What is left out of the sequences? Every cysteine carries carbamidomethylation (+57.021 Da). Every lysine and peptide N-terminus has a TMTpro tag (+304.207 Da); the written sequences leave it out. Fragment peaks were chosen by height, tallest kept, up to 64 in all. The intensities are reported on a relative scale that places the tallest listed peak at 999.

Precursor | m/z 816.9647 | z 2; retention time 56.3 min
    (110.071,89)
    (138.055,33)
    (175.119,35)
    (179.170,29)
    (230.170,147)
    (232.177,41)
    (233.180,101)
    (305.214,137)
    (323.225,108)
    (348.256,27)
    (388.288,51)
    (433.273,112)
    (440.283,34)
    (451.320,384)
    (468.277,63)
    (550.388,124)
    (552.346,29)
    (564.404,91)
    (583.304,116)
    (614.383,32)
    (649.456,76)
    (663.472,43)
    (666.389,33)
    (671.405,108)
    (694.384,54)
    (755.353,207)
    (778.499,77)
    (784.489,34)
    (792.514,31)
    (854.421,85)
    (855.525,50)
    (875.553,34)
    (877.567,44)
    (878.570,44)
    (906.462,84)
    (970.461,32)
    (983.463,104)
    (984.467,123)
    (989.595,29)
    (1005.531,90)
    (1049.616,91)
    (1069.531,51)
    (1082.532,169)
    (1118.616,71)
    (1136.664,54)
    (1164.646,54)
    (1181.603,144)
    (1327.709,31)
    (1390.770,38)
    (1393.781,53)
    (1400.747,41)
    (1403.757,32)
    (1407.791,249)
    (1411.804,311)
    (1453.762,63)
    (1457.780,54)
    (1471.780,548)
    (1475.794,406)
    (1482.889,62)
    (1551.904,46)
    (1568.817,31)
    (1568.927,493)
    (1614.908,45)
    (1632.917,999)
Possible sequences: {"QFNM[Oxidation]EVLK": "strong"}
Modified residues: oxidation on M4
Elemental formula: C61[13C]14H123N13[15N]4O20S
Calculated monoisotopic mass: 1631.9202 Da
Precursor mass error: -3.3 ppm
Bond coverage: 6 of 7
Protein: FRY microtubule binding protein (Fry, A0A096MKB4)
Residues: 2306-2313
Species: Rattus norvegicus
Precursor neutral mass: 1631.915 Da
Annotated peaks:
451.32 → y1 +K
564.40 → y2 +L
663.47 → y3 +V
792.51 → y4 +E
433.27 → b1 +Q
694.38 → b3 +FN
970.46 → b5 +M[Oxidation]E
1069.53 → b6 +V
875.55 → y5-64
989.60 → y6-64
1136.66 → y7-64
906.46 → b5-64
1005.53 → b6-64
1118.62 → b7-64
552.35 → a2
666.39 → a3
1632.92 → prec
305.21 → intact tag

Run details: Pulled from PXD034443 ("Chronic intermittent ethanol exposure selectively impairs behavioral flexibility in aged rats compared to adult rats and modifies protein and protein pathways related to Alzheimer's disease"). The sample was taken from Rattus norvegicus. Sample conditions: material: hippocampus; time: aged (70 weeks old at start); tmt mix: ethanol gavage and water gavage rats; fraction: 17. Enzyme: trypsin. The spectra were recorded on Q Exactive HF.